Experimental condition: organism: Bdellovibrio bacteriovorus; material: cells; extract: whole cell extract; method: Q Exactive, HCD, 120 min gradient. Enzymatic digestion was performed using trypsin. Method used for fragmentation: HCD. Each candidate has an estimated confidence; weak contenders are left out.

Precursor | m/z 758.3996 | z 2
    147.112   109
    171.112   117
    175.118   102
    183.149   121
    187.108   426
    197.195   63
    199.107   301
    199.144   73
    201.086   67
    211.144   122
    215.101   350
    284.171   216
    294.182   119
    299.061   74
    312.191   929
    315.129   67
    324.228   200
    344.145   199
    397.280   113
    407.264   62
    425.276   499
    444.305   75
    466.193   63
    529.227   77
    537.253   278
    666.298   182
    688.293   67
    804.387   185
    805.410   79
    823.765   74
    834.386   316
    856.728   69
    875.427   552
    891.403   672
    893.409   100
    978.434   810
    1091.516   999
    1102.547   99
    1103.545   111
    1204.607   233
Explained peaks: 147.112 [y1 +K], 537.253 [y5], 666.298 [y6 +E], 834.386 [y8 +PA], 891.403 [y9 +G], 978.434 [y10 +S], 1091.516 [y11 +I], 1204.607 [y12 +I], 199.107 [b2 +TP], 312.191 [b3 +L], 425.276 [b4 +I], 294.182 [b3-H2O], 407.264 [b4-H2O], 171.112 [a2], 397.280 [a4], 183.149 [int PL-CO], 201.086 [int AE], 211.144 [int PL], 324.228 [int PLI]
Possible identities:
#1 TPLIISGPAESSTDK [99%]
Modified residues: none
Formula: C65H110N16O25
Calculated monoisotopic mass: 1514.7828 Da
Intensity explained: 67%
Cleavages seen: 9 of 14
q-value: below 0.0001
Protein: Protein translocase subunit SecA (secA, Q6MR29)
Location: 221-235
Residues whose order the peaks leave open: T1-P2, P8-A9, S11-D14
Probably mixed in: DVEANIAEYEVHK, 2+, precursor 758.87. Ions: 215.101 [b2], 284.171 [y2], 344.145 [b3], 529.227 [b5], 804.387 [y6], 875.427 [y7], 1102.547 [y9]